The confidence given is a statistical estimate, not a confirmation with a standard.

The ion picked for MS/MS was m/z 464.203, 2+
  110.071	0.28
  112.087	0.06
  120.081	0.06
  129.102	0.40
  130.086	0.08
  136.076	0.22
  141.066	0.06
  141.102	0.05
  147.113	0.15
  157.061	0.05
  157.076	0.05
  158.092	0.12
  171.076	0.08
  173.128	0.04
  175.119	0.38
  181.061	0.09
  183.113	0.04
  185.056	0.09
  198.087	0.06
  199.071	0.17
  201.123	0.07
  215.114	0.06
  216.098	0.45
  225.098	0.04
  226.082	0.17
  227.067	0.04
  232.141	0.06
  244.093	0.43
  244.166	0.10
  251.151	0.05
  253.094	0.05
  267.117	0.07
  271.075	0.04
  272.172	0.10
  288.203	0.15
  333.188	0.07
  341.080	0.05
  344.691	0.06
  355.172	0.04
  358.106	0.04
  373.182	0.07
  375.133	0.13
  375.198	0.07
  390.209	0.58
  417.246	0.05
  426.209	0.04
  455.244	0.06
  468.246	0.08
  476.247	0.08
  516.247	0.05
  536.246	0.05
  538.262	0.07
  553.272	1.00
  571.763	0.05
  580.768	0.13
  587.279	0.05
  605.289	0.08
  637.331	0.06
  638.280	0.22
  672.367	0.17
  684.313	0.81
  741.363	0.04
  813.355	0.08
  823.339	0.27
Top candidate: NEMYGTGR - confident
Modified residues: none | Calculated mass: 926.3916 Da | Intensity explained: 54% | Backbone bonds with an ion: 7 of 7 | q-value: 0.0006 | Observed mass: 926.391 Da
What each peak is:
  110.071	0.28 (n/a)
  112.087	0.06 (immonium R-17)
  120.081	0.06 (n/a)
  129.102	0.40 (n/a)
  130.086	0.08 (n/a)
  136.076	0.22 (immonium Y)
  141.066	0.06 (n/a)
  141.102	0.05 (n/a)
  147.113	0.15 (n/a)
  157.061	0.05 (n/a)
  157.076	0.05 (n/a)
  158.092	0.12 (y1-17)
  171.076	0.08 (n/a)
  173.128	0.04 (n/a)
  175.119	0.38 (y1)
  181.061	0.09 (n/a)
  183.113	0.04 (n/a)
  185.056	0.09 (n/a)
  198.087	0.06 (n/a)
  199.071	0.17 (n/a)
  201.123	0.07 (n/a)
  215.114	0.06 (y2-17)
  216.098	0.45 (a2)
  225.098	0.04 (n/a)
  226.082	0.17 (b2-18)
  227.067	0.04 (b2-17)
  232.141	0.06 (y2)
  244.093	0.43 (b2)
  244.166	0.10 (n/a)
  251.151	0.05 (n/a)
  253.094	0.05 (n/a)
  267.117	0.07 (n/a)
  271.075	0.04 (n/a)
  272.172	0.10 (n/a)
  288.203	0.15 (n/a)
  333.188	0.07 (y3)
  341.080	0.05 (n/a)
  344.691	0.06 (n/a)
  355.172	0.04 (n/a)
  358.106	0.04 (b3-17)
  373.182	0.07 (y4-17)
  375.133	0.13 (b3)
  375.198	0.07 (n/a)
  390.209	0.58 (y4)
  417.246	0.05 (n/a)
  426.209	0.04 (n/a)
  455.244	0.06 (n/a)
  468.246	0.08 (n/a)
  476.247	0.08 (n/a)
  516.247	0.05 (n/a)
  536.246	0.05 (y5-17)
  538.262	0.07 (n/a)
  553.272	1.00 (y5)
  571.763	0.05 (n/a)
  580.768	0.13 (n/a)
  587.279	0.05 (n/a)
  605.289	0.08 (n/a)
  637.331	0.06 (n/a)
  638.280	0.22 (n/a)
  672.367	0.17 (n/a)
  684.313	0.81 (y6)
  741.363	0.04 (n/a)
  813.355	0.08 (y7)
  823.339	0.27 (n/a)

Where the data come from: The digest was prepared with trypsin. The spectra come from Orbitrap Exploris 480, and fragmentation was by HCD.